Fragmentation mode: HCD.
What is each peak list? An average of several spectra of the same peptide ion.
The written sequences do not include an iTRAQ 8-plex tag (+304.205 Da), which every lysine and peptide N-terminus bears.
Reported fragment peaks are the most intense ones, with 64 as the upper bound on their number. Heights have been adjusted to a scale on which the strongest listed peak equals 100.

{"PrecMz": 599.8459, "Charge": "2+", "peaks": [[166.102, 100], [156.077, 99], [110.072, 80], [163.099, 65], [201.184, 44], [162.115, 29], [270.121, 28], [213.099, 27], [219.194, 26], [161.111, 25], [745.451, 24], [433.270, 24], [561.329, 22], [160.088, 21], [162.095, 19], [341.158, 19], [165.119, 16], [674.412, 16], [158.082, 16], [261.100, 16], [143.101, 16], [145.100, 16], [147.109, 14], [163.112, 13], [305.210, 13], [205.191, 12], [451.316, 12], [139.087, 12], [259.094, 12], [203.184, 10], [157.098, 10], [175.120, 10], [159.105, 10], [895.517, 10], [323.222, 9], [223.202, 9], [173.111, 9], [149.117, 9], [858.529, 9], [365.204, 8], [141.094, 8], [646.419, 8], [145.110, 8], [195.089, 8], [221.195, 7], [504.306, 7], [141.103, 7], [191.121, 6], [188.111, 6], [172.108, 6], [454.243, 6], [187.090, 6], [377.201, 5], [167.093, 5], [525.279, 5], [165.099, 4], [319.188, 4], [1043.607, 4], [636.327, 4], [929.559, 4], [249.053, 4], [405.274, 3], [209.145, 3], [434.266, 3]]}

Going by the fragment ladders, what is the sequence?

The 2+ precursor ion, m/z 599.8459, has neutral mass 1197.677 Da.

y series from the C-terminal end, starting value H2O + H+ (19.018):
y1 156.077: +137.059 = H
y2 213.099: +57.022 = G
y3 270.121: +57.022 = G
y4 341.158: +71.037 = A
y5 454.243: +113.085 = L/I
y6 525.279: +71.036 = A
Mass difference, last y ion to MH+: 673.41 = residues not identified by this step

We read the b series from the N-terminus, starting from a proton (1.007):
b1 433.270: +432.263 = Q with the terminal +304.21
b2 504.306: +71.036 = A
b3 561.329: +57.023 = G
b4 674.412: +113.083 = L/I
b5 745.451: +71.039 = A
b6 858.529: +113.078 = L/I
b7 929.559: +71.030 = A
b 1043.607: +114.048 = a gap consistent with N, or G + G
From the last b ion up to MH+ less water: 137.07 = H

Matched to QAGIALAGGH, 1197.677 Da calc. Note that the steps do not separate L from I.

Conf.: confident
Fragment assignments:
  110.072 H immonium
  156.077 y(1)
  195.089 y(2)-H2O
  213.099 y(2)
  270.121 y(3)
  305.210 tag ion
  341.158 y(4)
  405.274 a(1)
  433.270 b(1)
  434.266 b(1) isotope
  454.243 y(5)
  504.306 b(2)
  525.279 y(6)
  561.329 b(3)
  646.419 a(4)
  674.412 b(4)
  745.451 b(5)
  858.529 b(6)
  929.559 b(7)
  1043.607 b(9)